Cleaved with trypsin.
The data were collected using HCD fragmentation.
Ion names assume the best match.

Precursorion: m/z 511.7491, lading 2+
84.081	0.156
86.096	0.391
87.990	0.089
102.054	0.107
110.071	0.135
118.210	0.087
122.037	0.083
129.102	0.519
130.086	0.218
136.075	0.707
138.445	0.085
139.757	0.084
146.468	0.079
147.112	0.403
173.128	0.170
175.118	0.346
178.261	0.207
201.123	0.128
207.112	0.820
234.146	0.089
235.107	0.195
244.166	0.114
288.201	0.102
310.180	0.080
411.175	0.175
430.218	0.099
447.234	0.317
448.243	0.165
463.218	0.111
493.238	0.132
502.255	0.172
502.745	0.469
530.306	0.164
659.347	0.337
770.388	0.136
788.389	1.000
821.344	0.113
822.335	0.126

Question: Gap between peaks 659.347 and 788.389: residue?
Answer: The gap is 129.042, which matches glutamate (E), residue mass 129.043.

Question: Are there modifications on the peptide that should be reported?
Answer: No.

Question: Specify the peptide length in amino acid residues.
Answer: Length: 8 residues.

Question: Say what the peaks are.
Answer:
788.39 → y6
207.11 → a2
136.08 → immonium Y
502.75 → p-H2O^2+
86.10 → immonium L/I
175.12 → y1
659.35 → y5
235.11 → b2
530.31 → y4
770.39 → y6-H2O
102.05 → immonium E
288.20 → y2

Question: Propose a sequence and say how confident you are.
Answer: AYEENQLR
Assignment confidence: 99%

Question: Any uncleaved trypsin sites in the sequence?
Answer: Missed cleavages: none.